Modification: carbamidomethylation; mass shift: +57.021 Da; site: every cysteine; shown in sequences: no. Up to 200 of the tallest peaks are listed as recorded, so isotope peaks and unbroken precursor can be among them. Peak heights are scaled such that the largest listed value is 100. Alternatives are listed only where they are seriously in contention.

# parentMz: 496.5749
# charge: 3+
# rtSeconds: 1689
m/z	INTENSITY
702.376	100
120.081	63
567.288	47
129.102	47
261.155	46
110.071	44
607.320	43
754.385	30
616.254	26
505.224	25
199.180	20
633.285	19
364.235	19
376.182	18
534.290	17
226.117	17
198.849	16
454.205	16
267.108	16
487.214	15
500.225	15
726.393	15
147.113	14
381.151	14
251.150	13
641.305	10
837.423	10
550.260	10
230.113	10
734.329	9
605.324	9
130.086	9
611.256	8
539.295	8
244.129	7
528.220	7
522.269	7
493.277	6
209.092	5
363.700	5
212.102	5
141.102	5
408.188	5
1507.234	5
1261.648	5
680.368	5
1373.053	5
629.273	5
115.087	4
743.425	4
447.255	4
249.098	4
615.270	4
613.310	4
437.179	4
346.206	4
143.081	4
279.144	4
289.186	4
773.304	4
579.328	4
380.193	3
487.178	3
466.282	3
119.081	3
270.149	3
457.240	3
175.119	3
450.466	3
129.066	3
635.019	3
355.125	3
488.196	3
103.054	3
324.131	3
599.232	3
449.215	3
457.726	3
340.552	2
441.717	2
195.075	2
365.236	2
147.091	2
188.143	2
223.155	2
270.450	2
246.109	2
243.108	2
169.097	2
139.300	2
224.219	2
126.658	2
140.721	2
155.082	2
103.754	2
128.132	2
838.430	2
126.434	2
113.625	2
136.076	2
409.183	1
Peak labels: 147.113 = y1 +K; 261.155 = y2 +N; 376.182 = y3 +D; 505.224 = y4 +E; 633.285 = y5 +Q; 734.329 = y6 +T; 364.235 = b3 +IIH; 493.277 = b4 +E; 607.320 = b6 +GG; 754.385 = b7 +F; 129.102 = y1-H2O; 130.086 = y1-NH3; 244.129 = y2-NH3; 487.214 = y4-H2O; 488.196 = y4-NH3; 615.270 = y5-H2O; 616.254 = y5-NH3; 837.423 = b8-H2O; 199.180 = a2; 579.328 = a6; 726.393 = a7; 212.102 = internal-TQ-H2O; 223.155 = internal-IH-CO; 230.113 = internal-TQ; 249.098 = internal-HE-H2O; 251.150 = internal-IH; 267.108 = internal-HE; 324.131 = internal-HEG; 380.193 = internal-IHE; 381.151 = internal-HEGG; 487.178 = internal-QEDN; 110.071 = Imm-H; 120.081 = Imm-F; 365.236 = b3 13C; 838.430 = b8-H2O 13C
Best match: IIHEGGFTQEDNK [99%]
Molecular formula: C64H98N18O23
Matched intensity: 56%
Bonds covered: 9 of 12
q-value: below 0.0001
Neutral mass: 1486.703 Da
Order not shown by the fragments: I1-H3

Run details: The sample was taken from Schistosoma mansoni. Sample details: material: esophageal fragment of adult worm; time: adult, 45 days after mouse infection. Enzyme used for proteolysis: trypsin. The instrument used was Q Exactive HF.